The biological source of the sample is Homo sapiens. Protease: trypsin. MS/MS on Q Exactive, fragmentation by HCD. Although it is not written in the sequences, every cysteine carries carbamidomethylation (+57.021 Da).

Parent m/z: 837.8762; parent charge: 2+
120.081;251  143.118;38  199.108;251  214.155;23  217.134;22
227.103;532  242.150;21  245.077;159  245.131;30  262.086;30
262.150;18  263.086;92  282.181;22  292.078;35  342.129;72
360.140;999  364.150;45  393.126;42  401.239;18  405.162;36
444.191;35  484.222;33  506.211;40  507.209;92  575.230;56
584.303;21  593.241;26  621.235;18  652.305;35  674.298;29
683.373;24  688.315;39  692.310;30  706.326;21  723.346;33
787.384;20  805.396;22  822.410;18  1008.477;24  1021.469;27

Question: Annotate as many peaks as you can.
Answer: y2 +ED 263.086, y3 +P 360.140, y4 +F 507.209, b4 401.239, b6 +CM 692.310, b7 +I 805.396, b9 +TD 1021.469, y2-H2O 245.077, y3-H2O 342.129, b3-H2O 282.181, b6-H2O 674.298, b7-H2O 787.384, int(PE-CO) 199.108, int(PE) 227.103, int(MI) 245.131, int(TC) 262.086, int(CM) 292.078, int(TDF) 364.150, int(TCM) 393.126, int(CMI) 405.162, int(LTCM) 506.211, F immonium 120.081

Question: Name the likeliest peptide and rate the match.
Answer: VSLTCMITDFFPED - 0.99